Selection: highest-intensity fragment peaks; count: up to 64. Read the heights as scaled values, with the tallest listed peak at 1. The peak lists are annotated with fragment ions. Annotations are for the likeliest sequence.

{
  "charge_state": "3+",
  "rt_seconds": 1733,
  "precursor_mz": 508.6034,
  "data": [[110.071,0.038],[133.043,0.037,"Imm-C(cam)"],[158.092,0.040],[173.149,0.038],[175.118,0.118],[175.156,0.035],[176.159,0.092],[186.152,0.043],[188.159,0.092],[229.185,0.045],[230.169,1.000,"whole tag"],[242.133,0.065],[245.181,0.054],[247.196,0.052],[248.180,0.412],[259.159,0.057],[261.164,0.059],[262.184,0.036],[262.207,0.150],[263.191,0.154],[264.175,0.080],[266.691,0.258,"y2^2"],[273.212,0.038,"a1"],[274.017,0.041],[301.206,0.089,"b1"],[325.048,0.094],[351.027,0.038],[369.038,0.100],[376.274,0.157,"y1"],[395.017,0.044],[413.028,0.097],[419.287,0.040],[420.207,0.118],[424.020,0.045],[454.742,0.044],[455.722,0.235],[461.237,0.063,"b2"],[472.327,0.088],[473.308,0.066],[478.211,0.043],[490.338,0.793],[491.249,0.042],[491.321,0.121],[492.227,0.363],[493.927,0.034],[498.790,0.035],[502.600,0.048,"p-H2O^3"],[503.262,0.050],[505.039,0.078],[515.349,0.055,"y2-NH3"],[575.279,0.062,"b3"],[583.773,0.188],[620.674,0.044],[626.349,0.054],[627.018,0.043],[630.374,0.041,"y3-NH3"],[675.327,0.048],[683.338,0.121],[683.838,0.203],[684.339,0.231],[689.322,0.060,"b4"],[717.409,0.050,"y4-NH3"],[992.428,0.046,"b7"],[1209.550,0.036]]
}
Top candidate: (tmt)-AC(cam)NNTSDRK(tmt)
Chance of being right: 90%
Modifications: a TMT 6/10/11-plex tag on the N-terminus, carbamidomethylation on C2 and a TMT 6/10/11-plex tag on K9
Chemical formula: C55[13C]8H108N18[15N]2O21S
Calculated monoisotopic mass: 1522.7928 Da
Explained intensity: 28%
Cleavages seen: 6 of 8
Protein match: Inositol 1,4,5-trisphosphate-gated calcium channel ITPR1 (Itpr1, P11881)
Measured neutral mass: 1522.788 Da

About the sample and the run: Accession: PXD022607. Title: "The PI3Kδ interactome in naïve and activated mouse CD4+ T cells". The sample is from Mus musculus. The sample: material: CD4+ T cell blasts; extract: streptavidin affinity purification; mixed: p110δ-AviTag vs control pull-down, unstimulated vs TCR-stimulated. Digest: trypsin. Measured on Q Exactive Plus (HCD).